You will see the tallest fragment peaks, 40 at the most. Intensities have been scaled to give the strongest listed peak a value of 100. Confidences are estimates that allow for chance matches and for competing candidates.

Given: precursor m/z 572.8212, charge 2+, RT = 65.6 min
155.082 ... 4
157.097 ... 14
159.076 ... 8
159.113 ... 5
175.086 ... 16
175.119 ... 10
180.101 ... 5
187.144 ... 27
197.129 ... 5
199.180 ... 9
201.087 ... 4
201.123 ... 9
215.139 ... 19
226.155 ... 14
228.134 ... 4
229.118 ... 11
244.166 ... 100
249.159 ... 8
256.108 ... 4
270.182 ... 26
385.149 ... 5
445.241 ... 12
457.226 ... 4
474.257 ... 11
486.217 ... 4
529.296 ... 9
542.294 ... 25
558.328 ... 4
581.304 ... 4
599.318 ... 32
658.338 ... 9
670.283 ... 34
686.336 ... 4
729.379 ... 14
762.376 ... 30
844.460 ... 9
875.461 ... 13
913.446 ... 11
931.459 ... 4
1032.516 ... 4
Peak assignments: y5 (445.241), y6 +P (542.294), y7 +G (599.318), y8 +Y (762.376), y9 +L (875.461), b2 +GV (157.097), b3 +L (270.182), y7-H2O (581.304)
Possible identities:
1) GVLLYGPPGSGK (almost certain)
Modifications: none
Error: -0.8 ppm
Share of listed intensity explained: 29%
Cleavages seen: 6 of 11
Neutral mass: 1143.628 Da

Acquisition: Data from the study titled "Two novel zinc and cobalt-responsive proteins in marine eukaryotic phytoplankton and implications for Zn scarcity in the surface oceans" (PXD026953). The sample: organism: Thalassiosira pseudonana; strain: CCMP1335; material: whole cells; treatment: cobalt added (no zinc); time: log phase; medium: EDTA-buffered trace metal seawater medium. Protein digestion was performed with trypsin. Run on Q Exactive.